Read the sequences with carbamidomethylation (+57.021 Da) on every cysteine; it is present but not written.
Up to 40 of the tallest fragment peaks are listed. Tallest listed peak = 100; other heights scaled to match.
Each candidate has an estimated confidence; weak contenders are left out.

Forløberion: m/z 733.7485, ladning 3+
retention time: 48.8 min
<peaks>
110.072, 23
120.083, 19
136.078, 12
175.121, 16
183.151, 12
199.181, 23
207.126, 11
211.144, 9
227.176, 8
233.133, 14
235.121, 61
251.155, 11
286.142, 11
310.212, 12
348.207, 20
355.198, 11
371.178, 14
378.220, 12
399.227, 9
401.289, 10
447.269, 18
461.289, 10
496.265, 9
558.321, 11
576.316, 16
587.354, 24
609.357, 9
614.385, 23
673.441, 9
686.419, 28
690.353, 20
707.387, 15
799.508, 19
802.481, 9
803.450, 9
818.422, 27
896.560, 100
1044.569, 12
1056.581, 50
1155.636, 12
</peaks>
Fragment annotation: 175.121 [y1]; 401.289 [y3]; 587.354 [y5]; 686.419 [y6]; 799.508 [y7]; 896.560 [y8]; 1056.581 [y9]; 227.176 [b2]; 461.289 [b4]; 673.441 [b6]; 802.481 [b7]; 199.181 [a2]; 183.151 [int(IP-CO)]; 207.126 [int(PH-CO)]; 211.144 [int(IP)]; 235.121 [int(PH)]; 286.142 [int(VGE)]; 310.212 [int(PLV)]; 348.207 [int(IPH)]; 371.178 [int(CPL)]; 399.227 [int(LVGE)]; 576.316 [int(PHLVE)]; 110.072 [immonium H]
Hits: {"IIPHLVENQVCPLVGEILR": "99%"}
Theoretical neutral mass: 2198.2245 Da
Mass error: -0.4 ppm
Share of listed intensity explained: 67%
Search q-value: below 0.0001
Source protein: Lipid-binding serum glycoprotein N-terminal domain-containing protein (BPIFA3, A0A5F9C9W8)
Position in protein: 293-311
Taxon: Oryctolagus cuniculus

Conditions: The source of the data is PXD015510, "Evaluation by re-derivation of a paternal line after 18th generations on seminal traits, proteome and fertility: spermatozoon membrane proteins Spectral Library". Sample organism: Oryctolagus cuniculus cuniculus. The study asks whether 18 generations of selection for daily growth in a paternal rabbit line changed seminal traits, seminal plasma and sperm proteome, and fertility, comparing two groups re-derived from vitrified embryos. This dataset is the spectral library for spermatozoon membrane proteins, built from a pool of all membrane samples. Sample conditions: strain: paternal line R; material: spermatozoa. Proteolytic enzyme: trypsin. Spectra from TripleTOF 5600.